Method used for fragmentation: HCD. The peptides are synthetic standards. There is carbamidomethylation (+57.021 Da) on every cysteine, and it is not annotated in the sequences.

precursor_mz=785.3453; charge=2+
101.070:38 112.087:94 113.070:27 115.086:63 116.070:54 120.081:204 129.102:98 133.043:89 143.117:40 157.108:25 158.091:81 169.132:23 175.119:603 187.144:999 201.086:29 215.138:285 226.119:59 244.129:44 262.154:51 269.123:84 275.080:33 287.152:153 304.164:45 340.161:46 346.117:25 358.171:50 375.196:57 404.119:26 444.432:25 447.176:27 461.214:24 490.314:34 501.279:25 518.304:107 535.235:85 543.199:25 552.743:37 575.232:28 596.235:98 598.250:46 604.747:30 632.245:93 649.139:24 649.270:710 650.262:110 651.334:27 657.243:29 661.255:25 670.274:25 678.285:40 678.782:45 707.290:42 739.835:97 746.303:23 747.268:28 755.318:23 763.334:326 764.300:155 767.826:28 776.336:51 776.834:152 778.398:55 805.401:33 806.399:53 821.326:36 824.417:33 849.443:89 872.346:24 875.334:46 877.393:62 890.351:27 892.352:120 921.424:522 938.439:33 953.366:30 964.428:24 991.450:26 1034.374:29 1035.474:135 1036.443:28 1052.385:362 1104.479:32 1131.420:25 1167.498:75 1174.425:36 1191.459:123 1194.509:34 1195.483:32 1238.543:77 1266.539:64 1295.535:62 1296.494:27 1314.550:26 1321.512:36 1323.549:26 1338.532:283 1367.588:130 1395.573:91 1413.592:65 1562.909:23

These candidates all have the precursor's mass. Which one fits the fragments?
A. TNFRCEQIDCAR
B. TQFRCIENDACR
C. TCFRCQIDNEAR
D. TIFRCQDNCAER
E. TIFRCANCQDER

Option D. Ion types: b and y; matched: 2 for A, 5 for B, 5 for C, 20 for D and 13 for E.

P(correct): 99%
Labelled peaks: 187.144 [a2]; 649.270 [y5]; 175.119 [y1]; 921.424 [b7]; 1052.385 [y8]; 215.138 [b2]; 1338.532 [y10-17]; 120.081 [imm. F]; 764.300 [y6]; 776.834 [parent-17^2+]; 1035.474 [b8]; 1367.588 [a11]; 1191.459 [y9-17]; 892.352 [y7]; 518.304 [b4]; 596.235 [y9-17^2+]; 112.087 [imm. R-17]; 632.245 [y5-17]; 1395.573 [b11]; 133.043 [imm. C(cam)]; 535.235 [y4]; 158.091 [y1-17]; 1238.543 [a10]; 1167.498 [a9]; 1266.539 [b10]; 375.196 [y3]; 778.398 [a6]; 806.399 [b6]; 776.336 [parent-18^2+]; 358.171 [y3-17]; 598.250 [b9^2+]; 875.334 [y7-17]; 304.164 [y2]; 678.782 [y10^2+ 13C]; 678.285 [y10^2+]; 101.070 [imm. Q]; 490.314 [a4]; 275.080 [int. NC]; 1195.483 [b9]; 604.747 [y9^2+]; 1034.374 [y8-18]; 201.086 [int. AE]; 747.268 [y6-17]; 346.117 [int. NCA]; 157.108 [y1-18]; 501.279 [b4-17]; 461.214 [b7^2+]; 746.303 [y6-18]